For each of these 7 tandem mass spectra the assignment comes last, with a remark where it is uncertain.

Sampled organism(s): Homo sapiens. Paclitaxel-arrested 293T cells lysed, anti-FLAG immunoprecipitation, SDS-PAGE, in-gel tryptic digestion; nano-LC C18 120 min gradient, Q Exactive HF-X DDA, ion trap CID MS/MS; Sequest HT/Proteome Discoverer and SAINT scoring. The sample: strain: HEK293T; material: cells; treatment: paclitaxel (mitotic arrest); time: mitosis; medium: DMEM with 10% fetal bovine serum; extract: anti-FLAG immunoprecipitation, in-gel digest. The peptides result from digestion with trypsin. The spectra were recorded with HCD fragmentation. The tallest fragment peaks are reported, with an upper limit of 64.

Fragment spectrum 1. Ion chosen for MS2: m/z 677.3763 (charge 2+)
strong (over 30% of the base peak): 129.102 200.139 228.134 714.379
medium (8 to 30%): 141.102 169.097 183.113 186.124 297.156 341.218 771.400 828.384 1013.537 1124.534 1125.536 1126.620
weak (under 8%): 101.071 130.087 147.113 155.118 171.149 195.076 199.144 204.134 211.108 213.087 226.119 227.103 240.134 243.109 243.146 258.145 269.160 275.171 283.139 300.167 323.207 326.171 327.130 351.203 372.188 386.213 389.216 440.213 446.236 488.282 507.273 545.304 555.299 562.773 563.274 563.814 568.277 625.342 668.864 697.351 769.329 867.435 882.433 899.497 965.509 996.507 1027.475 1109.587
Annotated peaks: 147.113 -> y1 +K; 275.171 -> y2 +Q; 389.216 -> y3 +N; 488.282 -> y4 +V; 714.379 -> y6 +PE; 899.497 -> y7 +K(cam); 1013.537 -> y8 +N; 507.273 -> y8++; 1126.620 -> y9 +L; 563.814 -> y9++; 228.134 -> b2 +NI; 341.218 -> b3 +L; 129.102 -> y1-H2O; 130.087 -> y1-NH3; 258.145 -> y2-NH3; 372.188 -> y3-NH3; 697.351 -> y6-NH3; 996.507 -> y8-NH3; 1109.587 -> y9-NH3; 555.299 -> y9-NH3++; 211.108 -> b2-NH3; 323.207 -> b3-H2O; 200.139 -> a2; 668.864 -> precursor-NH3++; 227.103 -> internal PE; 243.109 -> internal NQ; 300.167 -> internal NK(cam); 326.171 -> internal PEV; 440.213 -> internal PEVN; 568.277 -> internal PEVNQ; 101.071 -> immonium Q
Candidate peptides:
1. NILNK(cam)PEVNQK: 0.70

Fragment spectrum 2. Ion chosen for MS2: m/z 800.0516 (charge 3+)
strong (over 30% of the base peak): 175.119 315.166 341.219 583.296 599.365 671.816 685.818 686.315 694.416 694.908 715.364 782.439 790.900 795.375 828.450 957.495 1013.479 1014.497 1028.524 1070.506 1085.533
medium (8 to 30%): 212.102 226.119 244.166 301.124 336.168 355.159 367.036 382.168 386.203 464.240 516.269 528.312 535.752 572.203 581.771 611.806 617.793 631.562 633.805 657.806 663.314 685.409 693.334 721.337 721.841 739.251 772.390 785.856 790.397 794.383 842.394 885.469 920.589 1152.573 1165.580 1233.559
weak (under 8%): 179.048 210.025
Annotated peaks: 175.119 -> y1 +R; 516.269 -> y4 +FGH; 715.364 -> y6 +QA; 828.450 -> y7 +I; 957.495 -> y8 +E; 1028.524 -> y9 +A; 1165.580 -> y10 +H; 583.296 -> y10++; 1013.479 -> y16++; 1070.506 -> b8; 535.752 -> b8++; 1233.559 -> b9 +Y; 685.818 -> b10++ +H; 721.337 -> b11++ +A; 785.856 -> b12++ +E; 842.394 -> b13++ +I; 794.383 -> precursor-NH3+++; 686.315 -> b10++ M+1; 721.841 -> b11++ M+1
Candidate peptides:
1. RSEK(cam)PNWDYHAEIQAFGHR: 0.30
2. RSEKPNWD(cam)YHAEIQAFGHR: 0.15
3. RSE(cam)KPNWDYHAEIQAFGHR: 0.15
4. (cam)-RSEKPNWDYHAEIQAFGHR: 0.10
The site of the modification is ambiguous.

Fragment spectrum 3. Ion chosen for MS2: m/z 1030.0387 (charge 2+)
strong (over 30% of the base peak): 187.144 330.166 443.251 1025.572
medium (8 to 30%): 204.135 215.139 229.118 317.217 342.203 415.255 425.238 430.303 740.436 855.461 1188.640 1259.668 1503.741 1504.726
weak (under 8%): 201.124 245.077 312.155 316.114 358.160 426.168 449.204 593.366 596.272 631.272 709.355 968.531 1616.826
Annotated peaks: none
Candidate peptides: not identified

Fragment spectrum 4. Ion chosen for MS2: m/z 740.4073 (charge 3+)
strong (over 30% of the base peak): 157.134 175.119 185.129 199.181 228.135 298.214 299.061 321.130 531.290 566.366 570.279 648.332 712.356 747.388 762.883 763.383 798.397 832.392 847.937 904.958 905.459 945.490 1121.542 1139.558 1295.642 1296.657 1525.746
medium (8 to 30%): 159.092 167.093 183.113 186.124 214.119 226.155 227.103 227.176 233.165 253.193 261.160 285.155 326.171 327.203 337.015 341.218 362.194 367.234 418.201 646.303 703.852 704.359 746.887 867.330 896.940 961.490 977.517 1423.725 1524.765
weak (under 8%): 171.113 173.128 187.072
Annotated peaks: 175.119 -> y1 +R; 418.201 -> y3 +QD; 531.290 -> y4 +L; 646.303 -> y5 +D; 832.392 -> y6 +W; 945.490 -> y7 +L; 1139.558 -> y8 +H(cam); 570.279 -> y8++; 1295.642 -> y10 +GV; 648.332 -> y10++; 1423.725 -> y11 +Q; 712.356 -> y11++; 1524.765 -> y12 +T; 762.883 -> y12++; 798.397 -> y13++ +A; 847.937 -> y14++ +V; 904.958 -> y15++ +N; 961.490 -> y16++ +L; 185.129 -> b2 +LA; 298.214 -> b3 +L; 1121.542 -> y8-H2O; 703.852 -> y11-NH3++; 157.134 -> a2; 171.113 -> internal VA; 186.124 -> internal NV-CO; 199.181 -> internal LL-CO; 214.119 -> internal NV; 227.176 -> internal LL; 228.135 -> internal LN; 285.155 -> internal NVA; 327.203 -> internal LNV; 341.218 -> internal LLN; 159.092 -> immonium W; 704.359 -> y11-NH3++ M+1; 763.383 -> y12++ M+1; 905.459 -> y15++ M+1
Candidate peptides:
1. LALLNVATQGVH(cam)LWDLQDR: 0.90
Formula: C99H159N29O29 | Error: +6.4 ppm | Backbone bonds with an ion: 15 of 18

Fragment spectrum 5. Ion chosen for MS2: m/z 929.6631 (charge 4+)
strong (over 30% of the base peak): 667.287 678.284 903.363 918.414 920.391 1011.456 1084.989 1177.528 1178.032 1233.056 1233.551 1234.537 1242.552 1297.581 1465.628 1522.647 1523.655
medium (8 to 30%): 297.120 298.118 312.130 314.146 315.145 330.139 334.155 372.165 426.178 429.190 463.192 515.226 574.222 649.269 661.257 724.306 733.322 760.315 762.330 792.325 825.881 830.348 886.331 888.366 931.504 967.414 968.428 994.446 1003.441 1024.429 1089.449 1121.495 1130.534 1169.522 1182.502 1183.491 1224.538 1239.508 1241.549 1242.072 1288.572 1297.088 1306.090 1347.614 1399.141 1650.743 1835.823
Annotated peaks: none
Candidate peptides: unassigned

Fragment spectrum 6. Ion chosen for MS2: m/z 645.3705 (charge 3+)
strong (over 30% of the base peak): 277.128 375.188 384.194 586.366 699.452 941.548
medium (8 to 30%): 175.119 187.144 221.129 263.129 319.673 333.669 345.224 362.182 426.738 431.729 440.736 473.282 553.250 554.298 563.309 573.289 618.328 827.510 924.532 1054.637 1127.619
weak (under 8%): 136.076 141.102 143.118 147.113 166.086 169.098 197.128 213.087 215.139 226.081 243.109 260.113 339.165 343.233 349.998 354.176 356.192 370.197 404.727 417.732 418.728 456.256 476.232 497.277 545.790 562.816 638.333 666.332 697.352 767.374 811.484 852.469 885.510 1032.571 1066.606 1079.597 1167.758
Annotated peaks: 175.119 -> y1 +R; 345.224 -> y3 +GL; 473.282 -> y4 +Q; 586.366 -> y5 +L; 699.452 -> y6 +L; 827.510 -> y7 +Q; 941.548 -> y8 +N; 1054.637 -> y9 +L; 553.250 -> b4; 277.128 -> b4++; 666.332 -> b5 +L; 333.669 -> b5++; 767.374 -> b6 +T; 384.194 -> b6++; 440.736 -> b7++ +L; 497.277 -> b8++ +L; 554.298 -> b9++ +N; 618.328 -> b10++ +Q; 456.256 -> y4-NH3; 924.532 -> y8-NH3; 852.469 -> y15-NH3++; 375.188 -> b6-H2O++; 431.729 -> b7-H2O++; 545.790 -> b9-NH3++; 638.333 -> a5; 187.144 -> internal LT-CO; 197.128 -> internal LT-H2O; 215.139 -> internal LT; 243.109 -> internal NQ; 356.192 -> internal LNQ
Candidate peptides:
1. (cam)-RDSHLTLLNQLLQGLR: 0.30
2. RDSH(cam)LTLLNQLLQGLR: 0.30
3. RD(cam)SHLTLLNQLLQGLR: 0.10
The site of the modification is ambiguous.

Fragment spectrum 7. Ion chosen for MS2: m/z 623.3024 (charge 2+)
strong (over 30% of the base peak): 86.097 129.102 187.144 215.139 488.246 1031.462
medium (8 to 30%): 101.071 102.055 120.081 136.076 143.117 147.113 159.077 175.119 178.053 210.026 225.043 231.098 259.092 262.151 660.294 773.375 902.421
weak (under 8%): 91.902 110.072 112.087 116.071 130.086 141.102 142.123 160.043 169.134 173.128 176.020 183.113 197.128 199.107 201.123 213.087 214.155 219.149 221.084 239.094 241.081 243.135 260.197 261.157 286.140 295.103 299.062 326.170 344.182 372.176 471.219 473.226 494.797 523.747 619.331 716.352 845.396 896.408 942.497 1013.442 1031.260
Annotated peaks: 175.119 -> y1 +R; 262.151 -> y2 +S; 488.246 -> y4 +PE; 660.294 -> y5 +D(cam); 773.375 -> y6 +L; 902.421 -> y7 +E; 1031.462 -> y8 +E; 215.139 -> b2 +TL; 344.182 -> b3 +E; 473.226 -> b4 +E; 471.219 -> y4-NH3; 197.128 -> b2-H2O; 326.170 -> b3-H2O; 187.144 -> a2; 231.098 -> internal EE-CO; 241.081 -> internal EE-H2O; 243.135 -> internal LE; 259.092 -> internal EE; 286.140 -> internal LD(cam); 372.176 -> internal LEE; 86.097 -> immonium L/I; 102.055 -> immonium E; 112.087 -> immonium R-NH3
Candidate peptides:
1. TLEELD(cam)PESR: 0.75